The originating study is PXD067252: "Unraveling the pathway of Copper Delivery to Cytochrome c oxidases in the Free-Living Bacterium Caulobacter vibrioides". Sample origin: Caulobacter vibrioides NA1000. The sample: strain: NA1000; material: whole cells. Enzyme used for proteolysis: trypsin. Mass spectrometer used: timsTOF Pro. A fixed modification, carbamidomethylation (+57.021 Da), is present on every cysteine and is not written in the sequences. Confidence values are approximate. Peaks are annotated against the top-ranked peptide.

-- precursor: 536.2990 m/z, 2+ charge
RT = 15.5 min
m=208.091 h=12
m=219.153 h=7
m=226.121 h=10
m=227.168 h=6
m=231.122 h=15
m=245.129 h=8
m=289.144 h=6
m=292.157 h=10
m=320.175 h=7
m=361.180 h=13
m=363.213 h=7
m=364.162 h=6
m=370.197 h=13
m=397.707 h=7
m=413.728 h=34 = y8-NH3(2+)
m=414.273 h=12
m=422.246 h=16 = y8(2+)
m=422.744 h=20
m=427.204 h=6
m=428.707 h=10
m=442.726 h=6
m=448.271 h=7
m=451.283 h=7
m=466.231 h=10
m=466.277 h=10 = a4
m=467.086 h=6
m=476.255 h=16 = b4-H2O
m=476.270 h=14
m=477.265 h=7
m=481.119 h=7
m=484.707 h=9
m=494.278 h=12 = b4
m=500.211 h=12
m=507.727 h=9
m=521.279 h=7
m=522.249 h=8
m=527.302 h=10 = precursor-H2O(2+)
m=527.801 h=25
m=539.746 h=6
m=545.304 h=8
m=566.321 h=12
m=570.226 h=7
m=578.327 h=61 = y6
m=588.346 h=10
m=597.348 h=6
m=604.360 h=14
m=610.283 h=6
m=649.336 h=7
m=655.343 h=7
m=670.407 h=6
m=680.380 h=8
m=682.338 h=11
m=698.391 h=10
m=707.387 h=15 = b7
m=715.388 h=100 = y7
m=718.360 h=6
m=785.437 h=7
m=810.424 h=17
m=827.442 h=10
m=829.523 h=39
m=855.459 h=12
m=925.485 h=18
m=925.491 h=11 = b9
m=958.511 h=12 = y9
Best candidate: LDKHAAAFAK
Confidence: 99%
Formula: C49H78N14O13
Calculated monoisotopic mass: 1070.5873 Da
Intensity explained: 36%
Source protein: 2OG-Fe(II) oxygenase-related protein (CCNA_02972, A0A0H3CBX2)
Position in protein: 78-87
Measured neutral mass: 1070.583 Da